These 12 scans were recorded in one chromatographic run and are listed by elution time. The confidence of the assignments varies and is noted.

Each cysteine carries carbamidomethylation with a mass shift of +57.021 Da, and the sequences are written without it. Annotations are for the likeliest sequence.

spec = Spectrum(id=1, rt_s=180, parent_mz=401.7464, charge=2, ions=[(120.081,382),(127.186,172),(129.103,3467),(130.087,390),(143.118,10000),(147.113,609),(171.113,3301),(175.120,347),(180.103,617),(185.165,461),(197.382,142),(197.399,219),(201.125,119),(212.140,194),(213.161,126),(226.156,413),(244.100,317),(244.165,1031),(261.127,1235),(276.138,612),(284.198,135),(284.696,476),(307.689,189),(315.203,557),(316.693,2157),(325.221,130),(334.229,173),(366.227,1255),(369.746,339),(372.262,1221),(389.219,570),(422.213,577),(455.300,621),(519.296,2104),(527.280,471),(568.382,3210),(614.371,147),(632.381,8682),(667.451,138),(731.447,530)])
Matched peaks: y1 (147.113); y2 (244.165); y3 (372.262); y4 (519.296); y5 (632.381); y5(2+) (316.693); y6 (731.447); y6(2+) (366.227); b2 (171.113); b3 (284.198); y1-H2O (129.103); y1-NH3 (130.087); y2-H2O (226.156); y4-CH4SO (455.300); y5-CH4SO (568.382); y5-CH4SO(2+) (284.696); y6-CH4SO (667.451); y6-CH4SO(2+) (334.229); a2 (143.118); parent-CH4SO(2+) (369.746); internal-VL-CO (185.165); internal-VL (213.161); internal-LM[Oxidation] (261.127); internal-M[Oxidation]K (276.138); internal-LM[Oxidation]K (389.219)
Shortlist:
1) AVLM[Oxidation]KPK [very likely, 95%]
Molecular formula: C36H67N9O9S
Intensity explained: 90%

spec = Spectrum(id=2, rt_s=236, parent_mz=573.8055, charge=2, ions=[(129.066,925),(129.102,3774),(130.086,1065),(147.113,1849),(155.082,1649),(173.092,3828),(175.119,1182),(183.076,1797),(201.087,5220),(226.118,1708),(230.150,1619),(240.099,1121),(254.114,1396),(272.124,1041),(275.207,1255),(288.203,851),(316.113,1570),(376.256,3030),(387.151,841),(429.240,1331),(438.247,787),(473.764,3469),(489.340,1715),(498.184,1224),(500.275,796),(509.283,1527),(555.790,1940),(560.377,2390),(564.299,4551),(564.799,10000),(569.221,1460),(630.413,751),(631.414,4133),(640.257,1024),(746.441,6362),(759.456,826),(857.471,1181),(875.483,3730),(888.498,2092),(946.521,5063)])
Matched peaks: y1 (147.113); y2 (275.207); y8 (946.521); y8(2+) (473.764); y9(2+) (509.283); b2 (201.087); y1-H2O (129.102); y1-NH3 (130.086); y9-H2O(2+) (500.275); b2-H2O (183.076); b3-H2O (240.099); a2 (173.092); parent-H2O(2+) (564.799); internal-AG (129.066)
Shortlist:
1) EAGLERSEKK [toss-up, 50%]

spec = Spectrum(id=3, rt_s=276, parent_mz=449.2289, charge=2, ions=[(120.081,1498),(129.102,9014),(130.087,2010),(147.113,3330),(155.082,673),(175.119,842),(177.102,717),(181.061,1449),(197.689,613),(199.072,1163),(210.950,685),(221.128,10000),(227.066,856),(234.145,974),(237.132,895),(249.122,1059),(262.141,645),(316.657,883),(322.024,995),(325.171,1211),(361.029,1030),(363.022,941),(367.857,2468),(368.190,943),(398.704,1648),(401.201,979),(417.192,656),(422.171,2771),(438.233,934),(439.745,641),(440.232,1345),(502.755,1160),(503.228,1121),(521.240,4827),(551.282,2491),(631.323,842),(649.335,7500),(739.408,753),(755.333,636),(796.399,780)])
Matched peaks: y1 (147.113); y2 (262.141); y3 (422.171); y4 (521.240); y5 (649.335); y5(2+) (325.171); y6 (796.399); y6(2+) (398.704); b2 (249.122); y1-H2O (129.102); y1-NH3 (130.087); y4-H2O (503.228); y5-H2O (631.323); y5-NH3(2+) (316.657); a2 (221.128); imm. F (120.081)
Shortlist:
1) TFKVCDK [near certain, 98%]
Molecular formula: C39H64N10O12S
Intensity explained: 66%

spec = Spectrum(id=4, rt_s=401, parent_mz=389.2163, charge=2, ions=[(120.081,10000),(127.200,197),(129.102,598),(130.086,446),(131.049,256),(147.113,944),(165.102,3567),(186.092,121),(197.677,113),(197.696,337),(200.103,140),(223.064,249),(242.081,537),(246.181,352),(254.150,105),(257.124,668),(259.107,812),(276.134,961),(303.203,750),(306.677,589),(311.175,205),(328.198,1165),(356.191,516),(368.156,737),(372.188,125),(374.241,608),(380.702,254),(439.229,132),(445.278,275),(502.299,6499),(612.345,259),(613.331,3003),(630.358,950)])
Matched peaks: y1 (147.113); y2 (246.181); y3 (303.203); y4 (374.241); y5 (445.278); y6 (502.299); y7 (630.358); b2 (276.134); y1-H2O (129.102); y1-NH3 (130.086); y7-NH3 (613.331); b2-NH3 (259.107); parent-NH3(2+) (380.702); internal-GAA (200.103); internal-QGA (257.124); imm. F (120.081)
Shortlist:
1) FQGAAGVK [near certain, 99%]
Molecular formula: C35H56N10O10
Intensity explained: 75%

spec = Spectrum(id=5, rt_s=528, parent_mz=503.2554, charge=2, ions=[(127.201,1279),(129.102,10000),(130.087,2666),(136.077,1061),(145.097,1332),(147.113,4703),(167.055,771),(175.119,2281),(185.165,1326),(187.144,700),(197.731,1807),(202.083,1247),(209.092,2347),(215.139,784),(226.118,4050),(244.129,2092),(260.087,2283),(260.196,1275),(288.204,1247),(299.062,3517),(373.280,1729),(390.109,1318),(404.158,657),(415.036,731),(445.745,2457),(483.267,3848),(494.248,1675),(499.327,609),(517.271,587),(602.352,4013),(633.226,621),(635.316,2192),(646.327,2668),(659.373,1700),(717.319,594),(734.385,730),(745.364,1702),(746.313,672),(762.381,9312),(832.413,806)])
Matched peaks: y1 (147.113); y2 (260.196); y3 (373.280); y6 (602.352); y7 (762.381); y8(2+) (445.745); b2 (244.129); b3 (404.158); b6 (633.226); b7 (746.313); y1-H2O (129.102); y1-NH3 (130.087); b2-H2O (226.118); parent-H2O(2+) (494.248); internal-CGGD (390.109)
Shortlist:
1) DKCGGDLLK [very likely, 90%]
Molecular formula: C41H72N12O15S
Intensity explained: 55%

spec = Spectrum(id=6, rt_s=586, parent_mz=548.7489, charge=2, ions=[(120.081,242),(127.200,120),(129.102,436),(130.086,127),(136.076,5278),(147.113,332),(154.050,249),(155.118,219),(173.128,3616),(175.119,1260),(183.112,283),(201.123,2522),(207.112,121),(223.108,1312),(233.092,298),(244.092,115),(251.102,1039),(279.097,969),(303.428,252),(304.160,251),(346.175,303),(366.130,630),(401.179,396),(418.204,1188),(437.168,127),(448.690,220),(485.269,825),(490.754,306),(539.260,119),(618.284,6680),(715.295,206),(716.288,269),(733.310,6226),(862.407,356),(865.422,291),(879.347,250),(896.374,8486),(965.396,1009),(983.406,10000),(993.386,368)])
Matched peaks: y1 (175.119); y2 (304.160); y3 (418.204); y5 (618.284); y6 (733.310); y7 (896.374); y7(2+) (448.690); y8 (983.406); b2 (201.123); y3-NH3 (401.179); y6-H2O (715.295); y6-NH3 (716.288); y7-NH3 (879.347); y8-H2O (965.396); b2-H2O (183.112); b3-H2O (346.175); a2 (173.128); internal-SY-CO (223.108); internal-SY-H2O (233.092); internal-EN (244.092); internal-SY (251.102); internal-YD (279.097); internal-SYD (366.130); internal-SYDA (437.168); imm. Y (136.076)
Shortlist:
1) ISYDAENER [near certain, 98%]
Molecular formula: C45H69N13O19
Intensity explained: 92%

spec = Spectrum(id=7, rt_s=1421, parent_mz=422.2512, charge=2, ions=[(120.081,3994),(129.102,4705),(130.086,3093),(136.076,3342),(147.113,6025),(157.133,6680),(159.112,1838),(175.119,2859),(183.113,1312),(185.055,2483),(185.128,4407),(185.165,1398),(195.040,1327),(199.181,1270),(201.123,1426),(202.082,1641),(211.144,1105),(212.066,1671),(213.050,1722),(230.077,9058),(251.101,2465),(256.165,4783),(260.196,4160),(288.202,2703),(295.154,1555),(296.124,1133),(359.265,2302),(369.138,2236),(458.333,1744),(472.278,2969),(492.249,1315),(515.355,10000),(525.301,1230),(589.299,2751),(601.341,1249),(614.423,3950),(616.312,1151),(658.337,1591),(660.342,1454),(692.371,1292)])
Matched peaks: y1 (147.113); y2 (260.196); y3 (359.265); y4 (458.333); y5 (515.355); y6 (614.423); b2 (230.077); y1-H2O (129.102); y1-NH3 (130.086); b2-H2O (212.066); b2-NH3 (213.050); b4-NH3 (369.138); a2 (202.082); internal-VGV (256.165)
Shortlist:
1) DNVGVVLK [near certain, 98%]
Molecular formula: C37H66N10O12
Intensity explained: 50%

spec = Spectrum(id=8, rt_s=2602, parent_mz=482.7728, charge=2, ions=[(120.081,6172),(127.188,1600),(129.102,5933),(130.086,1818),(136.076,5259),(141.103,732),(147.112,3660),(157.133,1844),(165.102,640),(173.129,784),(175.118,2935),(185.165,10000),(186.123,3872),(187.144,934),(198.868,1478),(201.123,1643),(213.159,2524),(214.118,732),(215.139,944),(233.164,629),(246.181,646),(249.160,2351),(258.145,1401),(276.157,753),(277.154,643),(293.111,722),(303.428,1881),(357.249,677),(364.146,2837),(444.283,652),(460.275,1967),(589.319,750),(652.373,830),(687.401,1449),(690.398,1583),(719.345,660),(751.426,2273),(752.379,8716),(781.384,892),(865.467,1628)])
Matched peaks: y1 (147.112); y2 (276.157); y4 (460.275); y5 (589.319); y6 (752.379); y7 (865.467); b2 (213.159); y1-H2O (129.102); y1-NH3 (130.086); y2-H2O (258.145); a2 (185.165); internal-IY-CO (249.160); internal-IY (277.154); internal-YE (293.111); imm. Y (136.076)
Shortlist:
1) VIYEAIEK [near certain, 98%]
Molecular formula: C45H73N9O14
Intensity explained: 55%

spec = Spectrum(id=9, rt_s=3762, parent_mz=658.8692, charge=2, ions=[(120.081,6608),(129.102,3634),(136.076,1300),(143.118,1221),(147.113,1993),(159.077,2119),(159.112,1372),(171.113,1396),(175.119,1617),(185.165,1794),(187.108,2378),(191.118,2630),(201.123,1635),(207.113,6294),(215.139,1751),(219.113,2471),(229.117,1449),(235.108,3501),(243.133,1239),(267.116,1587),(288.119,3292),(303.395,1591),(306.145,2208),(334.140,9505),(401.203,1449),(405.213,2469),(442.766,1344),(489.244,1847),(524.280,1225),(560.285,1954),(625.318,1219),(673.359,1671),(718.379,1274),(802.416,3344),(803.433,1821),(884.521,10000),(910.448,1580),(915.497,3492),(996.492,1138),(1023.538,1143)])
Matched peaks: y1 (147.113); y9 (884.521); y9(2+) (442.766); b2 (219.113); b3 (334.140); y1-H2O (129.102); a2 (191.118); a3 (306.145); internal-PNGIAA (524.280); imm. F (120.081)
Shortlist:
1) FADVPNGIAAITK [long shot, 30%]
2) FADVPNGLAAITK [long shot, 15%]

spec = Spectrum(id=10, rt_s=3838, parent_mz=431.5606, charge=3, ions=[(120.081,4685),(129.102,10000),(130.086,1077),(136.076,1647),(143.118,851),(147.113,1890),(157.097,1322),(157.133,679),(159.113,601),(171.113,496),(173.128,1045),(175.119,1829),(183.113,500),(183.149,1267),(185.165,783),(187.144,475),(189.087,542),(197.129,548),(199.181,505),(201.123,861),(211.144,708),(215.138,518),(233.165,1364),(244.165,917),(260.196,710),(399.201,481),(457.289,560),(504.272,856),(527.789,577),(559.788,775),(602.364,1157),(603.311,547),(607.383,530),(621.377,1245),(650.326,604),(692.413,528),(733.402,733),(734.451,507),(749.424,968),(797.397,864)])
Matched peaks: y1 (147.113); y5 (650.326); y6 (797.397); y6(2+) (399.201); y8(2+) (504.272); b2 (157.097); y1-NH3 (130.086); y4-CH4SO (457.289); y6-CH4SO (733.402); y9-H2O(2+) (559.788); a2 (129.102); internal-PL-CO (183.149); internal-PL (211.144); imm. F (120.081)
Shortlist:
1) GVEPLFEAM[Oxidation]RK [likely, 75%]

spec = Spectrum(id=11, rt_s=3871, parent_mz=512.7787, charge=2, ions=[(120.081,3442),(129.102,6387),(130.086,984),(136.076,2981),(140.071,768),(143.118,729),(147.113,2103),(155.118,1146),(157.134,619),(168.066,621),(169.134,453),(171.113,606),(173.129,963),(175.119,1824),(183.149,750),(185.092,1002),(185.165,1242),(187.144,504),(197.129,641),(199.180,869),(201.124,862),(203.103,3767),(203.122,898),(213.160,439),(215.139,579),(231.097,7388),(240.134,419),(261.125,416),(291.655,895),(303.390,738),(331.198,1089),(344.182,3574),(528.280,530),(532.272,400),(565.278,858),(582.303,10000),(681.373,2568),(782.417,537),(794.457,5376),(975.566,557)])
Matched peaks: y1 (175.119); y4 (582.303); y4(2+) (291.655); y5 (681.373); y6 (794.457); b2 (231.097); b3 (344.182); y4-NH3 (565.278); a2 (203.103); internal-VP-CO (169.134); internal-LV-CO (185.165); internal-VP (197.129); internal-LV (213.160); internal-PY (261.125); imm. F (120.081); imm. Y (136.076)
Shortlist:
1) TELVPYFR [likely, 70%]

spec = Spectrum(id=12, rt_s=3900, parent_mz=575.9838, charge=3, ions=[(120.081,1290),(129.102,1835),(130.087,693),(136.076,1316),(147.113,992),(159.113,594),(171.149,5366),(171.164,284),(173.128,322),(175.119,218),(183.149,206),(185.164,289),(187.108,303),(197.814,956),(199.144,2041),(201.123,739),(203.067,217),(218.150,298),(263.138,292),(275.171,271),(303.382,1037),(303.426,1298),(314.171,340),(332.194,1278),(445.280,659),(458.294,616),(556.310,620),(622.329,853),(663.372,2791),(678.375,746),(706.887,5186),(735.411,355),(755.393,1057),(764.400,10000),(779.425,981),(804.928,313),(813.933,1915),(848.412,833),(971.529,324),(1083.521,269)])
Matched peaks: y1 (147.113); y2 (218.150); y3 (275.171); y4 (332.194); y5 (445.280); y10 (971.529); y13(2+) (663.372); y14(2+) (706.887); y15(2+) (764.400); y16(2+) (813.933); b2 (199.144); b3 (314.171); y1-H2O (129.102); y1-NH3 (130.087); y2-NH3 (201.123); y16-H2O(2+) (804.928); a2 (171.149); internal-DS (203.067)
Shortlist:
1) VVDSPTRPVCGILGGAK [near certain, 99%]
Molecular formula: C74H128N22O23S
Intensity explained: 71%

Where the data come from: Digestion enzyme: trypsin. Ions fragmented via HCD.